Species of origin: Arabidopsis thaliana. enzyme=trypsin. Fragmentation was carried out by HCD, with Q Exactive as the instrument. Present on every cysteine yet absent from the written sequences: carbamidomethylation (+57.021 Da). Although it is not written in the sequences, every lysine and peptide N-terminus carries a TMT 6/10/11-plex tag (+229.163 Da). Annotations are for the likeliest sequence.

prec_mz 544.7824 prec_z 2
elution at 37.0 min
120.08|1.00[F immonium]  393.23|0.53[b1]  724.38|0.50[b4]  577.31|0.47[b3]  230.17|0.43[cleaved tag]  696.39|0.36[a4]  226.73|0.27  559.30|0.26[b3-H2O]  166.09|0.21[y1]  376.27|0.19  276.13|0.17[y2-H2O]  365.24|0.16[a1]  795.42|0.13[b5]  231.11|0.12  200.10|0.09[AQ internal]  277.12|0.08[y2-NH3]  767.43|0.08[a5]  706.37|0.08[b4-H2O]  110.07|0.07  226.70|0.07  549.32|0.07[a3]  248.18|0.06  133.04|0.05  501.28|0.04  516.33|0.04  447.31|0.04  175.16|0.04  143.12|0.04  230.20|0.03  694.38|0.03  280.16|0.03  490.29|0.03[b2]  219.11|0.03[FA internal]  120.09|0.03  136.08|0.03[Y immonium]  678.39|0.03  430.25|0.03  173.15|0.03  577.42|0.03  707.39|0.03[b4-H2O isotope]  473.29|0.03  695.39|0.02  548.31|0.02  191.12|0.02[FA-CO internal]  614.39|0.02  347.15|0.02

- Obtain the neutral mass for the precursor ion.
  Using (m/z − 1.00728) × 2, the mass is 1087.550 Da.

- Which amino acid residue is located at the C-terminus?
  That is phenylalanine (F).

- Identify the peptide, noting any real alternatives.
  YPSFAQF
How sure: 99%
Lower-ranked matches: none close

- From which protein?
  (thale cress) hypothetical protein (AT9943_LOCUS8909, A0A7G2EFF7), residues 340 to 346; it is shared, with other genes numbering 7.

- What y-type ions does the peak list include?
  y1.

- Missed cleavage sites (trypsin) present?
  The peptide contains none.

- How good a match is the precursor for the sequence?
  The calculated m/z comes out at 544.7843, for an error of -3.6 ppm.